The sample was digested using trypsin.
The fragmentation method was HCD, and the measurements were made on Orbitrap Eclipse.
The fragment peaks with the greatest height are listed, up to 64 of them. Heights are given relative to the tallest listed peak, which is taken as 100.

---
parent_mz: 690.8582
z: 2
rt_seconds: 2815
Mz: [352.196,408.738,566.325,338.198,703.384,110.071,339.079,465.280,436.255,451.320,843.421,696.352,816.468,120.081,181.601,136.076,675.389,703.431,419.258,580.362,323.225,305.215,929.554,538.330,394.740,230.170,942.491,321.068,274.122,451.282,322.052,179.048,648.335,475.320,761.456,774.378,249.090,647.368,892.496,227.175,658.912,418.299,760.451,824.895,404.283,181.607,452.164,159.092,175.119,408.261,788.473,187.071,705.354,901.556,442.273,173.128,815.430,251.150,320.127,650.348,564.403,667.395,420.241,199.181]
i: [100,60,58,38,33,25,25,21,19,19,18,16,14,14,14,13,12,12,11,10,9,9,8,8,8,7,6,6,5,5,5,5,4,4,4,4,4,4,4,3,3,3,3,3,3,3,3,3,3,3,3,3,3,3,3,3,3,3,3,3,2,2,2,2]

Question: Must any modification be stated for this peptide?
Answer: The answer is yes: a TMTpro tag on the N-terminus, carbamidomethylation on C7 and carbamidomethylation on C8.

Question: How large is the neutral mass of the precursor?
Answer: Neutral mass = 2 × (m/z − 1.00728) = 1379.702 Da.

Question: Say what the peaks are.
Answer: 179.05 = y1 +C(+57.02), 339.08 = y2 +C(+57.02), 452.16 = y3 +L, 419.26 = b1 +(+304.21)-N, 566.33 = b2 +F, 703.38 = b3 +H, 816.47 = b4 +L, 408.74 = b4++, 929.55 = b5 +L, 465.28 = b5++, 321.07 = y2-H2O, 538.33 = a2, 675.39 = a3, 788.47 = a4, 901.56 = a5, 199.18 = internal LL-CO, 227.18 = internal LL, 251.15 = internal HL, 274.12 = internal LC(+57.02), 110.07 = immonium H, 120.08 = immonium F, 305.22 = cleaved tag

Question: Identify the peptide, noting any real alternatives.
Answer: (+304.21)-NFHLLLC(+57.02)C(+57.02) [very strong, 99%]

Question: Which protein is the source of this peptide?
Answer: TBC1 domain family member 15 (Tbc1d15, Q9CXF4), residues 543 to 550.

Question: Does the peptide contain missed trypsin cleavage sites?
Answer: Zero.